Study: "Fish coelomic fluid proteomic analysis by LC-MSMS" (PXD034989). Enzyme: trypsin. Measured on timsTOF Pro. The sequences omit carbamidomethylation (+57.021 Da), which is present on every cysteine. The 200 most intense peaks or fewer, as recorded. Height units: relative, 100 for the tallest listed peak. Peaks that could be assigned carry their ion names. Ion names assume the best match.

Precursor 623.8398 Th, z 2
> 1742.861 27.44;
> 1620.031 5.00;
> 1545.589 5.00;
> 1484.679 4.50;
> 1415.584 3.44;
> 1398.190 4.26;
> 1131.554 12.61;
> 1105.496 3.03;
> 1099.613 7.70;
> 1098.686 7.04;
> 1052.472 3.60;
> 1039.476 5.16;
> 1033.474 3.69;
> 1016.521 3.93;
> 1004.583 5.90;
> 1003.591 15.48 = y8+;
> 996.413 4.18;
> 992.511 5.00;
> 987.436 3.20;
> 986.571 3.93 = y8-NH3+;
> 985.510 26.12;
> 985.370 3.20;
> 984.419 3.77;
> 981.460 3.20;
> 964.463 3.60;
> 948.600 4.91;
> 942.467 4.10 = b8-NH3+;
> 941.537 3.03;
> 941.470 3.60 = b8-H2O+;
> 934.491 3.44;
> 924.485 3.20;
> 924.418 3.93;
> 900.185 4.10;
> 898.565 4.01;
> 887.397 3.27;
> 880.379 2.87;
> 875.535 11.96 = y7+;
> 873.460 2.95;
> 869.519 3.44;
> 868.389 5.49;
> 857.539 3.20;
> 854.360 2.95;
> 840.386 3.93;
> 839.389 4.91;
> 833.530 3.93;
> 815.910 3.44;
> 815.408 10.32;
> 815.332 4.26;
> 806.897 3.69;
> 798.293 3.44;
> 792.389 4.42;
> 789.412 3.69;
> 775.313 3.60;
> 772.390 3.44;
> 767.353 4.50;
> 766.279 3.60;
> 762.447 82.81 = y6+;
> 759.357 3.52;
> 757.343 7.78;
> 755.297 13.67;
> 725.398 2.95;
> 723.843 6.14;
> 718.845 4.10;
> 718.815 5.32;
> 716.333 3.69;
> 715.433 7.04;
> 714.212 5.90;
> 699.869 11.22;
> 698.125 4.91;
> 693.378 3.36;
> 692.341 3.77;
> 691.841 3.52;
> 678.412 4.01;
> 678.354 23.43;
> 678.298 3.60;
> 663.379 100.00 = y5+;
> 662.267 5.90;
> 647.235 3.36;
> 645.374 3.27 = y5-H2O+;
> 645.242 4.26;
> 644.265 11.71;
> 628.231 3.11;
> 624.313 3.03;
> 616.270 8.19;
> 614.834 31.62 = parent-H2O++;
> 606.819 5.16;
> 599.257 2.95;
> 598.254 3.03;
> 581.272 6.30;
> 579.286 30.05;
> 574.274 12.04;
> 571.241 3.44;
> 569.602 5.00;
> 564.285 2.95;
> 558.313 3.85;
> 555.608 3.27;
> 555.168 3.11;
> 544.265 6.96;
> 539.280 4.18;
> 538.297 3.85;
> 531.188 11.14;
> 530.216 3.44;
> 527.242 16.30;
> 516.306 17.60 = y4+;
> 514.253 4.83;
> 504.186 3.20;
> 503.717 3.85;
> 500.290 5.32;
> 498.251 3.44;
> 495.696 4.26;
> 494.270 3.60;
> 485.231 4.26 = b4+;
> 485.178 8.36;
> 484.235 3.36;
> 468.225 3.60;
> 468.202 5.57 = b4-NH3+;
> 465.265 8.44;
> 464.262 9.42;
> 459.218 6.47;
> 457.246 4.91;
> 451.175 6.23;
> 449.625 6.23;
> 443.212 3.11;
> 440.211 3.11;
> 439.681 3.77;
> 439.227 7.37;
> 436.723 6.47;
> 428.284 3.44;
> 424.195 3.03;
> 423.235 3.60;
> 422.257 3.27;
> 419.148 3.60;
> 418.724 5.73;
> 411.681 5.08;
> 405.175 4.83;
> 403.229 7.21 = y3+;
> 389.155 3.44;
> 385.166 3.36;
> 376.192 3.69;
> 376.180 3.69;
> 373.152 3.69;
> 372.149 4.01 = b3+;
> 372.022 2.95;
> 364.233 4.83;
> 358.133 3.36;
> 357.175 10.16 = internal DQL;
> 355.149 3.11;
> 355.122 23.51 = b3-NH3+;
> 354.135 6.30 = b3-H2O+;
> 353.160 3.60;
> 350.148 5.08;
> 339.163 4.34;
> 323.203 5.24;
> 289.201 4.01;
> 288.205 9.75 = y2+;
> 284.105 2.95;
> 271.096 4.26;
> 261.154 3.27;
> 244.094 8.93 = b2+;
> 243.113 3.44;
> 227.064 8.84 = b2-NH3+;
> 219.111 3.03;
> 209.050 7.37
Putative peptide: QDQLVFLDLR, probability 99%
Chemical formula: C56H91N15O17
Calculated monoisotopic mass: 1245.6717 Da
Matched intensity: 32%
Bond coverage: 7 of 9
Observed mass: 1245.665 Da
Stretches of unproven order: Q1-D2, L9-R10
Probably mixed in: ELDDYHLLGHVDAAFR, charge 3, m/z 624.31; its peaks: 464.262 = y4+; 579.286 = y5+; 678.354 = y6+; 815.408 = y7+